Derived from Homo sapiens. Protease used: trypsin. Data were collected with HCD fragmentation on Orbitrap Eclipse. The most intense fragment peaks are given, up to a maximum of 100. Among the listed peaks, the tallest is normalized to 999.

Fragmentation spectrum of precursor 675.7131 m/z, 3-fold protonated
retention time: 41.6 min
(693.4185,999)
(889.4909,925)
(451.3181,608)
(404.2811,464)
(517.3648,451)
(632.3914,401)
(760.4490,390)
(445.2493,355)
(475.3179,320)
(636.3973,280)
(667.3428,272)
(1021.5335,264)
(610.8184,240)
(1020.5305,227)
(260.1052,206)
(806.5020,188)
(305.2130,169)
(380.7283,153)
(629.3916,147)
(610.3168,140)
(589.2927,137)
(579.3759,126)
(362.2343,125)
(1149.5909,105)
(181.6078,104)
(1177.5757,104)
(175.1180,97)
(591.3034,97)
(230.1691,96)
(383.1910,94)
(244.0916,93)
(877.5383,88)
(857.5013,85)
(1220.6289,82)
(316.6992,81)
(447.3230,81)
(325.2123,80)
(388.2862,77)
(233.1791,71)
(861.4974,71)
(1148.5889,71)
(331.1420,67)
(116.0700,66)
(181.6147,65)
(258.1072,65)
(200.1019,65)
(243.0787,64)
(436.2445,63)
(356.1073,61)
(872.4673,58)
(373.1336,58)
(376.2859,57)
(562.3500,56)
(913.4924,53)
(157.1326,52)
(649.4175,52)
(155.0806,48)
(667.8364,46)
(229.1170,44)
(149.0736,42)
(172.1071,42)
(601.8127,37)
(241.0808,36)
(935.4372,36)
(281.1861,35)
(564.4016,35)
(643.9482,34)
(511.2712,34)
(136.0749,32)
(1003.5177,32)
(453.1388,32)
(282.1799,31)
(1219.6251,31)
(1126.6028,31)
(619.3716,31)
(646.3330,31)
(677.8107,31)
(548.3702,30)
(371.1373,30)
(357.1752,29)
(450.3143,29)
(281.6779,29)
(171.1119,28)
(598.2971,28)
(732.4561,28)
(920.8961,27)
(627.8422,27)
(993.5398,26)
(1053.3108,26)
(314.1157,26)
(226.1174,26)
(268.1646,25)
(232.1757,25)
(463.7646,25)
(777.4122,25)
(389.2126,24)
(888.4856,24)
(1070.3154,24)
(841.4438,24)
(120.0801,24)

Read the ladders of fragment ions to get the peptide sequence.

Converting the precursor at m/z 675.7131 (3+) to neutral mass gives 2024.117 Da.

The y ions, taken from the C-terminus, build up from water plus a proton (19.018):
y1 451.3181: +432.3003 = K(+304.21)
y2 579.3759: +128.0578 = Q
y3 636.3973: +57.0214 = G
y4 693.4185: +57.0212 = G
y5 806.5020: +113.0835 = L/I
y6 877.5383: +71.0363 = A
The whole peptide (MH+) lies 1147.59 above the last y ion, matching a stretch that the mass alone does not identify

The b series goes from the N-terminus, and its starting value is a proton (1.007):
b1 404.2811: +403.2738 = V with the terminal +304.21
b2 517.3648: +113.0837 = L/I
b3 632.3914: +115.0266 = D
b4 760.4490: +128.0576 = Q
b5 889.4909: +129.0419 = E
b6 1020.5305: +131.0396 = M
b7 1148.5889: +128.0584 = Q
b8 1219.6251: +71.0362 = A

Matched to (+304.21)-VIDQEMQAIGGQK(+304.21), 2024.122 Da calc. The steps do not tell L from I, so the letters chosen there are not shown by the ladders.

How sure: 99%
Peak labels:
171.11  int IG
172.11  int QA-CO
200.10  int QA
229.12  int ID
244.09  int DQ
258.11  int QE
260.11  int MQ
281.68  y(2)-NH3 2+
305.21  whole tag
331.14  int MQA
357.18  int IDQ
373.13  int DQE
376.29  a(1)
404.28  b(1)
451.32  y(1)
517.36  b(2)
562.35  y(2)-NH3
579.38  y(2)
619.37  y(3)-NH3
632.39  b(3)
636.40  y(3)
693.42  y(4)
732.46  a(4)
760.45  b(4)
806.50  y(5)
861.50  a(5)
872.47  b(5)-NH3
877.54  y(6)
889.49  b(5)
1020.53  b(6)
1021.53  b(6) iso1
1148.59  b(7)
1219.63  b(8)